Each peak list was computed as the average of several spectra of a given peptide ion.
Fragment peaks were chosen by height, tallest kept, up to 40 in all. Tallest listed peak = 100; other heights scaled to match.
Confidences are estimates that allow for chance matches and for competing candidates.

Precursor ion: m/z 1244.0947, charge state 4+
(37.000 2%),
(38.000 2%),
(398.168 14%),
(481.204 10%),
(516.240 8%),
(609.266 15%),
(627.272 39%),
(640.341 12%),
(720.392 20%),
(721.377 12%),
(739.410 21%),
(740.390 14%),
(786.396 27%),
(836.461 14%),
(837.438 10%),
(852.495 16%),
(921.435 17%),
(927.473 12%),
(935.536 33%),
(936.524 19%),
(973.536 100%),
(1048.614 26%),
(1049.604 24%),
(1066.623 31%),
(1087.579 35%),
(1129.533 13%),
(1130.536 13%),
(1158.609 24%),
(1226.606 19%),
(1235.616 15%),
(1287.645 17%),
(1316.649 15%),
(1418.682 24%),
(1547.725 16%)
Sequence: LVGQNQVITIPEGN(deam)TQPLEYFAAEYQM(ox)GLSN(deam)MMEANPGVDTFLPK (less likely); LVGQNQVITIPEGN(deam)TQPLEYFAAEYQMGLSN(deam)M(ox)MEANPGVDTFLPK (less likely); LVGQNQVITIPEGN(deam)TQPLEYFAAEYQMGLSN(deam)MM(ox)EANPGVDTFLPK (less likely)
Positional isomers that this scan does not fully resolve.
Labelled peaks (first sequence): 640.341 = b(6), 720.392 = y(6), 739.410 = b(7), 852.495 = b(8), 935.536 = b(9)-H2O, 936.524 = b(9)-NH3, 973.536 = y(9), 1048.614 = b(10)-H2O, 1049.604 = b(10)-NH3, 1066.623 = b(10), 1087.579 = y(10), 1158.609 = y(11), 1287.645 = y(12), 1418.682 = y(13)

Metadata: The sample was obtained from Escherichia coli. Fragment ions were generated by HCD.